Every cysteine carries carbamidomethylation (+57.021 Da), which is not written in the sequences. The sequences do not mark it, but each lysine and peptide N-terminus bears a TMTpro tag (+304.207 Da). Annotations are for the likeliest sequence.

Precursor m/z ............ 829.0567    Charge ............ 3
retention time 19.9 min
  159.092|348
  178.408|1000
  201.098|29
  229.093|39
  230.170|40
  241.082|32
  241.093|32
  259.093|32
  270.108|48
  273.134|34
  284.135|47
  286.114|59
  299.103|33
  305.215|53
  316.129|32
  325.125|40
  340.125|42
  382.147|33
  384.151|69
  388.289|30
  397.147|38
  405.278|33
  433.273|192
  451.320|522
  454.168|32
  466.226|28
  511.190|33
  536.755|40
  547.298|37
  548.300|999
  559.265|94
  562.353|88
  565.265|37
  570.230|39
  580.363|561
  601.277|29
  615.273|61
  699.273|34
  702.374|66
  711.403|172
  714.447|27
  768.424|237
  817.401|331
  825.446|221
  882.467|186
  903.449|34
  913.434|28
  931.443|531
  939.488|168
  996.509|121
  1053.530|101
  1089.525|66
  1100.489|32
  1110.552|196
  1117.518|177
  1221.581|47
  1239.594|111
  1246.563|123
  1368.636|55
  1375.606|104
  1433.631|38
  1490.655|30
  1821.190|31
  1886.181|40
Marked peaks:
mz,ion
451.320,y1 +K
580.363,y2 +E
711.403,y3 +M
768.424,y4 +G
825.446,y5 +G
882.467,y6 +G
939.488,y7 +G
996.509,y8 +G
1053.530,y9 +G
1110.552,y10 +G
1239.594,y11 +E
1368.636,y12 +E
433.273,b1 +Q
548.300,b2 +D
702.374,b4 +PG
817.401,b5 +D
931.443,b6 +N
1117.518,b7 +W
1246.563,b8 +E
1375.606,b9 +E
562.353,y2-H2O
1221.581,y11-H2O
913.434,b6-H2O
1100.489,b7-NH3
405.278,a1
903.449,a6
1089.525,a7
229.093,GGGG internal
241.082,EE-H2O internal
259.093,EE internal
270.108,DPG internal
316.129,WE internal
384.151,PGDN internal
570.230,PGDNW internal
699.273,PGDNWE internal
159.092,imm(W)
305.215,whole tag
Sequences that fit:
* QDPGDNWEEGGGGGGGMEK [99%]
Mods: only the fixed ones; Explained intensity: 76%; Backbone bonds with an ion: 17 of 18; Protein: Protein CDV3 homolog (CDV3, Q9UKY7); Protein positions: 118-136; Protein's organism: Homo sapiens; Residues the ladder does not order: P3-G4

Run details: This one is from Homo sapiens. Proteolytic enzyme: trypsin. The mass spectrometer used was Orbitrap Fusion Lumos, with HCD as the fragmentation method.